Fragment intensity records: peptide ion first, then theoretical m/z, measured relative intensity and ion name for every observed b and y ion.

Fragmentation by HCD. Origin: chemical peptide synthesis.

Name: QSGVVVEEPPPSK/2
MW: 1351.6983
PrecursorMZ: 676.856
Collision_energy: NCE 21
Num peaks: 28
147.113 28 y1
216.098 192 b2
234.145 16 y2
273.119 89 b3
331.198 70 y3
372.188 487 b4
428.250 100 y4
441.732 16 y8++
471.256 288 b5
491.266 81 y9++
525.303 907 y5
540.800 10 y10++
569.311 19 y11++
570.325 129 b6
612.827 26 y12++
654.346 255 y6
699.367 82 b7
783.388 698 y7
828.410 233 b8
882.457 999 y8
925.463 29 b9
981.525 863 y9
1022.515 25 b10
1080.594 53 y10
1119.568 7 b11
1137.615 185 y11
1206.600 17 b12
1224.647 51 y12

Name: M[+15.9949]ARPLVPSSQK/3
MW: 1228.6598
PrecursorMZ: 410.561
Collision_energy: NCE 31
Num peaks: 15
147.113 91 y1
236.620 34 b4++
273.648 531 y5++
275.171 50 y2
293.163 64 b5++
362.203 190 y3
375.181 137 b3
379.724 14 y7++
449.235 389 y4
472.234 22 b4
541.819 24 y10++
546.288 887 y5
585.318 999 b5
645.357 22 y6
684.386 178 b6

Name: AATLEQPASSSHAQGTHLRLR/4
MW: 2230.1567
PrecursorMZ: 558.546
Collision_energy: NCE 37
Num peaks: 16
143.081 67 b2
175.119 215 y1
244.129 112 b3
288.203 33 y2
483.927 101 y13+++
490.791 66 y8++
507.606 35 y14+++
526.310 190 y9++
539.957 441 y15+++
594.839 129 y10++
638.355 155 y11++
663.352 127 y18+++
681.871 148 y12++
725.387 466 y13++
760.906 394 y14++
809.432 999 y15++

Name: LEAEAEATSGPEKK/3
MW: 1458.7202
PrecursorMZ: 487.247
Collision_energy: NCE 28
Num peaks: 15
147.113 212 y1
243.134 301 b2
275.208 66 y2
323.182 51 y6++
443.214 59 b4
473.746 128 y9++
509.264 260 y10++
573.786 235 y11++
609.304 999 y12++
645.357 170 y6
673.825 467 y13++
746.404 106 y7
817.441 125 y8
946.484 92 y9
1017.521 81 y10

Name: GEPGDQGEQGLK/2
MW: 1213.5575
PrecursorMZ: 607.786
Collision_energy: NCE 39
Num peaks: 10
147.113 530 y1
187.071 312 b2
317.218 247 y3
445.277 204 y4
514.754 999 y10++
631.341 351 y6
759.400 163 y7
874.427 209 y8
931.448 974 y9
1028.501 322 y10

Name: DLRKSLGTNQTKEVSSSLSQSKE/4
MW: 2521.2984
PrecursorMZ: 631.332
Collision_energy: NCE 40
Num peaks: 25
148.060 999 y1
229.118 155 b2
257.161 39 b4++
276.155 346 y2
329.186 61 b9+++
363.187 401 y3
385.219 171 b3
491.246 125 y4
493.275 46 b9++
513.314 103 b4
557.304 129 b10++
578.278 469 y5
582.311 77 b16+++
600.346 116 b5
607.828 103 b11++
671.875 100 b12++
691.362 71 y6
713.430 112 b6
736.397 159 b13++
770.452 120 b7
778.394 164 y7
785.931 84 b14++
865.426 107 y8
952.458 78 y9
985.543 104 b9

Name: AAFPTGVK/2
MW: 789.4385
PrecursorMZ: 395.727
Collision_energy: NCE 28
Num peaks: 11
143.081 230 b2
147.113 38 y1
246.181 13 y2
251.155 165 y5++
290.150 35 b3
303.203 74 y3
324.689 291 y6++
404.250 105 y4
501.303 999 y5
648.372 556 y6
719.409 123 y7

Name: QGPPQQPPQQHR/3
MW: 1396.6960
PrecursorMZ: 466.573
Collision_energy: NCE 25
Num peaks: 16
175.119 110 y1
186.087 76 b2
333.178 79 y5++
380.193 141 b4
381.704 999 y6++
440.236 61 y3
445.733 136 y7++
508.251 73 b5
509.762 68 y8++
558.289 644 y9++
606.815 371 y10++
635.326 79 y11++
636.310 80 b6
665.348 227 y5
762.401 391 y6
890.459 53 y7

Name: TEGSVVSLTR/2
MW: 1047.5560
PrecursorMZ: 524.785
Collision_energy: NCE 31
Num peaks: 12
175.119 145 y1
231.098 440 b2
276.167 50 y2
288.119 89 b3
375.151 38 b4
389.251 36 y3
476.283 262 y4
575.351 406 y5
674.420 144 y6
761.452 120 y7
818.473 999 y8
947.516 41 y9

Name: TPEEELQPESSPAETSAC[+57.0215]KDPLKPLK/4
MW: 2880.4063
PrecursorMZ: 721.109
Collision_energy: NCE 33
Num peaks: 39
147.113 120 y1
199.108 440 b2
260.197 44 y2
328.150 85 b3
348.244 32 y6++
357.250 999 y3
405.758 14 y7++
457.193 183 b4
469.805 11 y8++
485.345 100 y4
549.821 16 y9++
552.299 260 y15+++
581.310 33 y16+++
585.339 15 y10++
586.235 700 b5
598.429 11 y5
628.855 35 y11++
679.379 81 y12++
685.686 365 y19+++
695.481 497 y6
699.320 567 b6
743.900 80 y13++
779.419 96 y14++
810.508 64 y7
827.378 528 b7
827.945 584 y15++
871.461 138 y16++
914.977 345 y17++
927.460 10 y25+++
938.603 32 y8
979.499 111 y18++
1028.025 374 y19++
1053.474 16 b9
1098.634 49 y9
1169.671 26 y10
1256.703 49 y11
1357.751 44 y12
1486.793 14 y13
1654.883 14 y15

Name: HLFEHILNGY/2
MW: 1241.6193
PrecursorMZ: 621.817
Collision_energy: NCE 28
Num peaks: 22
182.081 370 y1
239.103 137 y2
251.150 694 b2
332.664 668 b5++
353.146 237 y3
389.206 938 b6++
398.219 75 b3
445.748 467 b7++
466.230 90 y4
502.769 610 b8++
527.261 358 b4
531.280 487 b9++
579.314 54 y5
664.320 999 b5
716.373 53 y6
777.404 909 b6
845.415 32 y7
890.488 773 b7
992.484 269 y8
1004.531 53 b8
1061.553 36 b9
1105.568 102 y9

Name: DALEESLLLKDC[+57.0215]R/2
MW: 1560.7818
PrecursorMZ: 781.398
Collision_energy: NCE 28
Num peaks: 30
175.119 40 y1
187.071 164 b2
300.155 225 b3
335.150 999 y2
402.723 6 y6++
429.198 137 b4
450.177 199 y3
459.266 11 y7++
502.781 61 y8++
558.241 61 b5
567.303 122 y9++
578.271 276 y4
614.327 4 b11++
631.824 181 y10++
645.273 70 b6
688.366 226 y11++
691.356 306 y5
723.885 142 y12++
758.357 72 b7
804.440 279 y6
871.441 68 b8
917.524 111 y7
984.525 22 b9
1004.556 214 y8
1112.620 8 b10
1133.598 169 y9
1227.647 213 b11
1262.641 137 y10
1375.725 13 y11
1387.677 7 b12